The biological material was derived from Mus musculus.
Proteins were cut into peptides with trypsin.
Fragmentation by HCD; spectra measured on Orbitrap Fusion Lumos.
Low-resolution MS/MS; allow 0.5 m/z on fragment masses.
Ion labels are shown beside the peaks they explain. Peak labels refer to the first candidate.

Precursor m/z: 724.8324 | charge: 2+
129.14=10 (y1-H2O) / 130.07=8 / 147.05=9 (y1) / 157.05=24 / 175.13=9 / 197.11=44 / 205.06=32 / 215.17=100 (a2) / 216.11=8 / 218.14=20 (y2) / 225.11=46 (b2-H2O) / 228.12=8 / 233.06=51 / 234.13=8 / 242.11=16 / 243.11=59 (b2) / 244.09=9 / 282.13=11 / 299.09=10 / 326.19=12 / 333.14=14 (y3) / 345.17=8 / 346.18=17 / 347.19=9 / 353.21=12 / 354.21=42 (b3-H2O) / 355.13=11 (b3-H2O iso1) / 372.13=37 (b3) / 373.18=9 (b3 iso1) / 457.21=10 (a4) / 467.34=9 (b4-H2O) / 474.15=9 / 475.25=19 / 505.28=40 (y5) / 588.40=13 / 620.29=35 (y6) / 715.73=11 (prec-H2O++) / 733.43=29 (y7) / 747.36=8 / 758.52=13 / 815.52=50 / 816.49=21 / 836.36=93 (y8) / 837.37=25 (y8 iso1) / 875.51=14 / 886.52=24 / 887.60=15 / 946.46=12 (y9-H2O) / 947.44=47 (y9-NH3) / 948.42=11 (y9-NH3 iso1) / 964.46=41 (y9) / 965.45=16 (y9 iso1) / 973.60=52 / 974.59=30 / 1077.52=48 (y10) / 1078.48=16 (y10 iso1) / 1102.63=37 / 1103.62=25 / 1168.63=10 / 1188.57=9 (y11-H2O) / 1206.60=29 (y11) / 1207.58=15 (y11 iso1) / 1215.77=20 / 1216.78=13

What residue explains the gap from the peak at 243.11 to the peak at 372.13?
The step is 129.02; glutamate (E) has residue mass 129.04 and matches it.

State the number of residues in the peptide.
Residues: 13.

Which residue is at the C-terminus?
Lysine, K.

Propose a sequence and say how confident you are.
1. ELELQCLDGDDAK, probability 99%

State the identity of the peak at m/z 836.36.
m/z 836.36 is y8: the last 8 residues (CLDGDDAK), charge 1+.

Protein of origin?
Band 3 anion transport protein (Slc4a1, P04919), residues 898 to 910.